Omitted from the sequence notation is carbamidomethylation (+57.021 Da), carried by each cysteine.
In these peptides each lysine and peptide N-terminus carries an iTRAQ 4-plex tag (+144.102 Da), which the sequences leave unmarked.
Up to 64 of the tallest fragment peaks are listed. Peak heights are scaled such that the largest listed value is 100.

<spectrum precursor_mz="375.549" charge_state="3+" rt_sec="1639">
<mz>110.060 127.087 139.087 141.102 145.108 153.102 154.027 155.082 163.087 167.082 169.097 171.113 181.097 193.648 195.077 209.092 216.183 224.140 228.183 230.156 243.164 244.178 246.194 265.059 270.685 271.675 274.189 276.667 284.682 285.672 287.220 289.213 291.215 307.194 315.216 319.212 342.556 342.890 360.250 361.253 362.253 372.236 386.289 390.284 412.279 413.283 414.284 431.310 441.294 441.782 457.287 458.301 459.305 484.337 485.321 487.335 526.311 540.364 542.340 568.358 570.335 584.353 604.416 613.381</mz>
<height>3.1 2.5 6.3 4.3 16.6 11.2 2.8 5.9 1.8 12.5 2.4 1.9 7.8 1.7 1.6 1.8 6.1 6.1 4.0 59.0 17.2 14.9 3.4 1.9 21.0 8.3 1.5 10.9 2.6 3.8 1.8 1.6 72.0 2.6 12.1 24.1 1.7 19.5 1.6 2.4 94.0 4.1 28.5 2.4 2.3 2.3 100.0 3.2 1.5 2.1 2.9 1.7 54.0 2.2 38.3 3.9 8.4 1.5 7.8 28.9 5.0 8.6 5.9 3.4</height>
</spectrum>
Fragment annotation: {"int(PA-CO)": 141.10, "tag ion": 145.11, "int(PA)": 169.10, "int(AV)": 171.11, "a1": 216.18, "y3^2+": 230.16, "b1": 244.18, "y4-H3PO4^2+": 271.68, "y1-NH3": 274.19, "a2": 287.22, "y1": 291.22, "y5-H3PO4^2+": 307.19, "b2": 315.22, "precursor-H3PO4^3+": 342.89, "y2": 362.25, "a3": 386.29, "b3": 414.28, "y3-H2O": 441.29, "y3": 459.31, "b4": 485.32, "y4-H3PO4": 542.34, "b5-H3PO4": 568.36, "y5-H3PO4": 613.38}
Ranking:
1) VAVAT(+79.97)PAK: 99%
Modifications: phosphorylation on T5 | From protein: Nucleolin (NCL, P19338) | Protein positions: 72-79 | Protein's organism: Homo sapiens | Observed mass: 1123.625 Da | Order taken from the database: none

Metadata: Organism of origin: Homo sapiens. Protease used: trypsin. The instrument was LTQ Orbitrap Velos.